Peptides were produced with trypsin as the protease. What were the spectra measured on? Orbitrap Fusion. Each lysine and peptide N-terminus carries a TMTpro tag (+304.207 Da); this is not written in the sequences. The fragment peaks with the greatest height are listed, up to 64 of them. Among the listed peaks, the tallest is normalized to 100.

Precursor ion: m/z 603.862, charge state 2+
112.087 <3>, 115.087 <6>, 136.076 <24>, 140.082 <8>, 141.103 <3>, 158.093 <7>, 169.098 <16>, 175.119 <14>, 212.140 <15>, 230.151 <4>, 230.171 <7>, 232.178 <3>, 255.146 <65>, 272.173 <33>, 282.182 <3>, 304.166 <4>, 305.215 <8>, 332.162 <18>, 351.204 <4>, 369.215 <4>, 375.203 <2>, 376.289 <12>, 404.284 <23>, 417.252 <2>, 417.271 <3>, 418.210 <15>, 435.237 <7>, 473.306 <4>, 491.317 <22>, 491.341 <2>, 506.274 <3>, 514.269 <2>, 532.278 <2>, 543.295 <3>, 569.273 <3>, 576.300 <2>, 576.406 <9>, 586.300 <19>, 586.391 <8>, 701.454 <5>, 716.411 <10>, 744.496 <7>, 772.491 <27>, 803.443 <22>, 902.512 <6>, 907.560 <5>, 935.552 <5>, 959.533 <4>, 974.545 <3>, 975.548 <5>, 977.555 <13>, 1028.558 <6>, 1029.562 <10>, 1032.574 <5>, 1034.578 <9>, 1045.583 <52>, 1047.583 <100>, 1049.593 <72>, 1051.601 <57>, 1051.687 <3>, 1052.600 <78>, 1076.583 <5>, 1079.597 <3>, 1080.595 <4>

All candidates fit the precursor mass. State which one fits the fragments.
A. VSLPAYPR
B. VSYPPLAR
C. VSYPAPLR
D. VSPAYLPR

Candidate A.

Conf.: secure
Matched peaks:
  112.09 R-NH3 immonium
  136.08 Y immonium
  158.09 y1-NH3
  175.12 y1
  255.15 y2-NH3
  272.17 y2
  282.18 int. LPA
  305.22 whole tag
  332.16 int. PAY
  369.22 int. SLPA
  376.29 a1
  404.28 b1
  418.21 y3-NH3
  435.24 y3
  473.31 b2-H2O
  491.32 b2
  506.27 y4
  576.41 a3
  586.30 y5-NH3
  586.39 b3-H2O
  701.45 b4
  716.41 y6
  744.50 a5
  772.49 b5
  803.44 y7
  907.56 a6
  935.55 b6